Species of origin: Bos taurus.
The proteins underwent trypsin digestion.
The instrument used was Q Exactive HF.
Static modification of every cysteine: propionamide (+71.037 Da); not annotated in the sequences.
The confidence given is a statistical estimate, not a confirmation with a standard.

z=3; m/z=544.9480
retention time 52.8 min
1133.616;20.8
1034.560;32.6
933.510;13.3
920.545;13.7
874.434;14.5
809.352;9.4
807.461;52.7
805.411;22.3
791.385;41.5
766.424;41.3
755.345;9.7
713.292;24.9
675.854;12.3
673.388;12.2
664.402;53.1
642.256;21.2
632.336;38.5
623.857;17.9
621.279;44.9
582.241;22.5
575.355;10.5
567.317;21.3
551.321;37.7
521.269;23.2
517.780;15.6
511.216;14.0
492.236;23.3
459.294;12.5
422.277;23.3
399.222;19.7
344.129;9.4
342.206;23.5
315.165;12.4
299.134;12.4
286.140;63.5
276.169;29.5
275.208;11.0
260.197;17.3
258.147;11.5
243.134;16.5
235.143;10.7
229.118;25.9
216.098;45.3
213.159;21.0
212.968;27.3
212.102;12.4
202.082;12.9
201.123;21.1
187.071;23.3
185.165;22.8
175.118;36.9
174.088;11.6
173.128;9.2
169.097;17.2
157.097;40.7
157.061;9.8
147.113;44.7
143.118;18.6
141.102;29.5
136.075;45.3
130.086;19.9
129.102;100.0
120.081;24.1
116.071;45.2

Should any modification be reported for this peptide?
Reportable modification: yes; methylation on E9.

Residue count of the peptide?
14 residues.

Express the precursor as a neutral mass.
Result 1631.822 Da; calc: (m/z − 1.00728) × 3.

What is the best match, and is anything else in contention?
{"APNSPDMLE(+14.02)IEFKK": "fairly confident, 90%"}

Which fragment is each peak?
147.11 y1; 275.21 y2; 422.28 y3; 551.32 y4; 664.40 y5; 807.46 y6; 920.55 y7; 632.34 y10²⁺; 675.85 y11²⁺; 521.27 y13³⁺; 169.10 b2; 713.29 b7; 129.10 y1-H2O; 130.09 y1-NH3; 1034.56 y8-NH3; 517.78 y8-NH3²⁺; 809.35 b8-NH3; 141.10 a2; 299.13 internal PNS; 344.13 internal PDM; 511.22 internal PNSPD; 642.26 internal PNSPDM; 120.08 imm. F